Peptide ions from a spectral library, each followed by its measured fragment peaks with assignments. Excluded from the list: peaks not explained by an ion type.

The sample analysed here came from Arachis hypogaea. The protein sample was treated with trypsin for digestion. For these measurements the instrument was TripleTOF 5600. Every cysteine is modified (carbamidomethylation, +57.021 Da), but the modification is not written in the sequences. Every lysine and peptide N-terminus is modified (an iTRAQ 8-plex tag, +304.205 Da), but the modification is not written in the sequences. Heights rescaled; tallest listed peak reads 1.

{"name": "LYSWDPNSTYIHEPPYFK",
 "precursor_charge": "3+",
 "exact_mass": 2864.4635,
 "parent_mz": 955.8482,
 "ions": [[299.1362, 0.16, "internal PNS"], [305.2105, 0.23, "cleaved tag"], [390.2982, 0.15, "a1"], [418.3019, 0.67, "b1"], [451.3166, 0.71, "y1"], [553.3663, 0.18, "a2"], [581.3563, 0.32, "b2"], [598.3821, 0.35, "y2"], [668.3912, 0.30, "b3"], [761.4509, 0.20, "y3"], [969.5055, 1.00, "b5"], [1084.6106, 0.16, "y6"], [1221.6526, 0.20, "y7"]]}
Probability correct: 99%

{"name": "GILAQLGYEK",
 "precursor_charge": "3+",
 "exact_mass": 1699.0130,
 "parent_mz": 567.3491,
 "ions": [[362.2346, 0.77, "b1"], [447.3263, 0.30, "a2"], [451.3179, 0.43, "y1"], [475.3204, 1.00, "b2"], [560.4130, 0.10, "a3"], [562.3525, 0.07, "y2-H2O"], [580.3591, 0.17, "y2"], [588.4056, 0.79, "b3"], [631.4491, 0.04, "a4"], [659.4449, 0.34, "b4"], [743.4321, 0.07, "y3"], [787.5059, 0.35, "b5"], [800.4338, 0.17, "y4"], [900.5953, 0.03, "b6"], [957.6271, 0.06, "b7"]]}
Probability correct: 99%

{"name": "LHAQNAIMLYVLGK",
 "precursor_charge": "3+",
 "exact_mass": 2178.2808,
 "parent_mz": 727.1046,
 "ions": [[110.0701, 0.09, "imm. H"], [136.0741, 0.14, "imm. Y"], [305.2133, 0.16, "cleaved tag"], [451.3157, 0.35, "y1"], [508.3486, 0.52, "y2"], [555.3446, 0.10, "b2"], [592.3334, 0.54, "b8++"], [621.4153, 0.38, "y3"], [626.4020, 0.11, "b3"], [720.5065, 0.12, "y4"], [754.4476, 0.12, "b4"], [868.4841, 0.27, "b5"], [883.5447, 0.13, "y5"], [911.5373, 0.12, "a6"], [939.5300, 1.00, "b6"], [996.6402, 0.11, "y6"], [1024.6199, 0.18, "a7"], [1052.6150, 0.70, "b7"], [1127.6707, 0.09, "y7"], [1296.7527, 0.21, "b9"]]}
Probability correct: 99%